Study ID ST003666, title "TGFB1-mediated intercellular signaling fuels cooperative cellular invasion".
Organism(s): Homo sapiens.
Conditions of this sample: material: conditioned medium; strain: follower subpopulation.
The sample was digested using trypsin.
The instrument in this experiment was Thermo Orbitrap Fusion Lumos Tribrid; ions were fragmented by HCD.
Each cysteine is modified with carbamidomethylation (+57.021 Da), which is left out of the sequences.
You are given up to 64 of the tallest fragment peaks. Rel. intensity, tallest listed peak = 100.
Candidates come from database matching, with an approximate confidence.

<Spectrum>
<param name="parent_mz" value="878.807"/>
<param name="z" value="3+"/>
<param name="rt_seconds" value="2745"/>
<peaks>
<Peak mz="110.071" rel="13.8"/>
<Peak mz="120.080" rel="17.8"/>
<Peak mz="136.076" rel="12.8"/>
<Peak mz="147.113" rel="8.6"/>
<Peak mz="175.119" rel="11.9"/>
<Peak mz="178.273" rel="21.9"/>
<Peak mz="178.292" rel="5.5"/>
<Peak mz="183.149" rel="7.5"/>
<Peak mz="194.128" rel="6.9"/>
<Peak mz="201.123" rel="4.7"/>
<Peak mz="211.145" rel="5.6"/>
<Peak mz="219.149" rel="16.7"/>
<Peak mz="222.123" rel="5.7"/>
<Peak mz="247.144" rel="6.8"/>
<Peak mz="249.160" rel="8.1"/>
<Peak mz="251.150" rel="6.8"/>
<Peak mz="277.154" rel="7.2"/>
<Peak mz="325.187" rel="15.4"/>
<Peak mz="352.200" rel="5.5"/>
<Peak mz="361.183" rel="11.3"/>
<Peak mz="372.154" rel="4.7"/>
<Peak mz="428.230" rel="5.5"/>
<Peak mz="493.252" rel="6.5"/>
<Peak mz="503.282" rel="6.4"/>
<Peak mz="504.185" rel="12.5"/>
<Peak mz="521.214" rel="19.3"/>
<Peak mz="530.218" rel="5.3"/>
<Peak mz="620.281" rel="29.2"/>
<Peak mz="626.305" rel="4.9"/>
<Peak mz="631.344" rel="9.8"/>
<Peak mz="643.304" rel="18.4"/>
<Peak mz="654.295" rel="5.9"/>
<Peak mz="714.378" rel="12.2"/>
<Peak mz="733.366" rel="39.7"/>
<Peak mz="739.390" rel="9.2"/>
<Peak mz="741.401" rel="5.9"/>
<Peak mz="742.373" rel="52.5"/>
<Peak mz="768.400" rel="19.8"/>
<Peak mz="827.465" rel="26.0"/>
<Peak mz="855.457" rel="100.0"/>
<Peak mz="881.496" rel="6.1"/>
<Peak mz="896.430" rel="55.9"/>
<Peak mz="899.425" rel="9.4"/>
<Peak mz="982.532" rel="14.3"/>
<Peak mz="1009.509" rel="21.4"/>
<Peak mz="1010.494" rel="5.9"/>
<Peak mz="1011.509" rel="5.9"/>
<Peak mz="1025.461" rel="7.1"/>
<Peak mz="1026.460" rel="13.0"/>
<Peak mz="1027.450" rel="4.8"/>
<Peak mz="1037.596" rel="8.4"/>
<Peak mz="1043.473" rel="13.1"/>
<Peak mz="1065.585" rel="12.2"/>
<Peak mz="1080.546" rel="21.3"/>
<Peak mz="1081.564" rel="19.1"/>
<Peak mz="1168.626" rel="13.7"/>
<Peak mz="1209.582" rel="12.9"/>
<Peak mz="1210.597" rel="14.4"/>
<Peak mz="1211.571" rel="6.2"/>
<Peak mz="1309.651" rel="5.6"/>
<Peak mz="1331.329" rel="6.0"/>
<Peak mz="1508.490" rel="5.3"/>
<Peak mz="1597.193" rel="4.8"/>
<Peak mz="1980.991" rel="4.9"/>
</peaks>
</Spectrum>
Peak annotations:
* 147.11 = y1
* 503.28 = y4
* 631.34 = y5
* 768.40 = y6
* 982.53 = y8
* 1168.63 = y10
* 530.22 = b4
* 643.30 = b5
* 742.37 = b6
* 855.46 = b7
* 428.23 = b7²⁺
* 1065.59 = b9
* 714.38 = a6
* 827.47 = a7
* 1037.60 = a9
* 325.19 = int PIN
* 352.20 = int TLH
* 372.15 = int QDQ
* 110.07 = immonium H
Top hit: RDEELVLPINSSLSVTLHQDQLK (0.99)
Formula: C114H192N32O39
Theoretical neutral mass: 2633.4024 Da
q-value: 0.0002